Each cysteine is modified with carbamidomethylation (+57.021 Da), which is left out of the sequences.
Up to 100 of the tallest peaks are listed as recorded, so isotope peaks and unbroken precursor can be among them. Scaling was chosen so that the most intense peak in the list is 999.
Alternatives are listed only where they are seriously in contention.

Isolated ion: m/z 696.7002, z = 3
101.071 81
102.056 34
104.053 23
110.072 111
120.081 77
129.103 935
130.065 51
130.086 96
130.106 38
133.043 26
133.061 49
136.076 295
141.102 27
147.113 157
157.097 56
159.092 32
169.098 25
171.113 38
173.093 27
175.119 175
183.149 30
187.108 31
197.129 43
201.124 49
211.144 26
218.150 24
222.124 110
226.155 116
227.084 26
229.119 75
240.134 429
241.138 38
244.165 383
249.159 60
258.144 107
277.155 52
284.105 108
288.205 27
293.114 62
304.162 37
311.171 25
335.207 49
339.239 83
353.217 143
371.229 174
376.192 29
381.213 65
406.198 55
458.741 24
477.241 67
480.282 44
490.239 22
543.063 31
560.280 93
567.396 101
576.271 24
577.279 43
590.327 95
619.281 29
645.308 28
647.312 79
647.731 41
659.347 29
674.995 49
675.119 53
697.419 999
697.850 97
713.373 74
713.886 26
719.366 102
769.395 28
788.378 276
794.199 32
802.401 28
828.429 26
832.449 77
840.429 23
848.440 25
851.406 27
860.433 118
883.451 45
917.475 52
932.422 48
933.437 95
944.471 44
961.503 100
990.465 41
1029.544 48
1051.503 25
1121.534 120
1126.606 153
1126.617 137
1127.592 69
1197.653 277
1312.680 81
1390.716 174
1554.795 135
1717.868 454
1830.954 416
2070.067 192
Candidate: EKIYELDAPLKGEETQPK
Confidence: secure
Other contenders: none in contention
Modifications: none
Formula: C93H150N22O32
Calculated monoisotopic mass: 2087.0787 Da
Matched intensity: 55%
Observed mass: 2087.079 Da
Order not fixed by the main ion series: E1-K2, G12-Q16
Interpreted peaks:
147.113  y1
244.165  y2
788.378  y7
458.741  y8 2+
1029.544  y9
1126.606  y10
1197.653  y11
1312.680  y12
713.373  y13 2+
1554.795  y14
1717.868  y15
1830.954  y16
258.144  b2
371.229  b3
129.103  y1-H2O
130.086  y1-NH3
226.155  y2-H2O
590.327  y11-H2O 2+
769.395  y14-NH3 2+
240.134  b2-H2O
353.217  b3-H2O
944.471  b8-H2O
102.056  a1
141.102  AP-CO internal
169.098  AP internal
183.149  PL-CO internal
201.124  LD-CO internal
211.144  PL internal
229.119  LD internal
249.159  IY-CO internal
277.155  IY internal
293.114  YE internal
339.239  PLK internal
406.198  IYE internal
101.071  imm(Q)
136.076  imm(Y)
130.106  y1-H2O isotope
241.138  b2-H2O isotope

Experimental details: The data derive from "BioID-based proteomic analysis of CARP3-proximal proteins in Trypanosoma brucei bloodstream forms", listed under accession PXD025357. Sample organism: Trypanosoma brucei. Sample details: material: cells; time: bloodstream form. The sample was digested using trypsin. The mass spectrometer used for acquisition was Q Exactive. Peaks come from MaxQuant's processed lists, in which most multiply charged fragments are given as 1+.